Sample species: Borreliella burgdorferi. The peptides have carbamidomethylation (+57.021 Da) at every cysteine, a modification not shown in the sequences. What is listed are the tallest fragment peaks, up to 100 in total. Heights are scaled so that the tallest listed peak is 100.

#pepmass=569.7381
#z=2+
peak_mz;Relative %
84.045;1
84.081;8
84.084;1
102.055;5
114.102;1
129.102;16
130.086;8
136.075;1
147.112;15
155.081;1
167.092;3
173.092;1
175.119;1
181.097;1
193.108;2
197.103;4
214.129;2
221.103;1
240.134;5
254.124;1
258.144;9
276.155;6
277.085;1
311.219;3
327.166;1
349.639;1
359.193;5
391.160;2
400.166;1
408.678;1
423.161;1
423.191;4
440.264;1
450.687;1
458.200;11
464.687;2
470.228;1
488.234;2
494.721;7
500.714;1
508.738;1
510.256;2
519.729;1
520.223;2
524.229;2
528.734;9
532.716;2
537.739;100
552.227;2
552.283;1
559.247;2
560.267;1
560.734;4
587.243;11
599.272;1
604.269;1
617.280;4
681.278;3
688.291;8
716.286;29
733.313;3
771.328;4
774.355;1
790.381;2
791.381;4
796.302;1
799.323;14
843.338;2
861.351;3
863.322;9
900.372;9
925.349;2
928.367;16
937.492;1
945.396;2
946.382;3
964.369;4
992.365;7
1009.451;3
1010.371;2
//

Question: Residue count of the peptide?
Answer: Number of residues: 9.

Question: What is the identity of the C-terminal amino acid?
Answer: K (lysine).

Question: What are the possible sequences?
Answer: GREDEEM(ox)EK
Reliability: confident, 99%

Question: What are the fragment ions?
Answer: 84.05 (E-H2O immonium); 84.08 (K-NH3 immonium); 102.06 (E immonium); 129.10 (y1-H2O+); 130.09 (y1-NH3+); 147.11 (y1+); 197.10 (b2-NH3+); 214.13 (b2+); 258.14 (y2-H2O+); 276.16 (y2+); 349.64 (b6-H2O++); 359.19 (y3-CH4SO+); 423.16 (b7-H2O++); 423.19 (y3+); 458.20 (b4+); 488.23 (y4-CH4SO+); 532.72 (y8-NH3++); 537.74 (p-CH4SO++); 559.25 (a5+); 560.73 (p-H2O++); 587.24 (b5+); 617.28 (y5-CH4SO+); 681.28 (y5+); 688.29 (a6+); 716.29 (b6+); 796.30 (y6+); 799.32 (b7-CH4SO+); 861.35 (y7-CH4SO+); 863.32 (b7+); 925.35 (y7+); 928.37 (b8-CH4SO+); 964.37 (a8+); 992.37 (b8+)

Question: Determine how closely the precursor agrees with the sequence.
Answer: Error in ppm: +0.7 (calculated m/z 569.7377).

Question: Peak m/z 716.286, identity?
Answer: m/z: 716.286 | Ion: b6+ | Description: the first 6 residues (GREDEE), charge 1+

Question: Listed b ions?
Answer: b2, b4, b5, b6, b7 and b8.

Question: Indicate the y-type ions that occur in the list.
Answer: y1, y2, y3, y5, y6 and y7.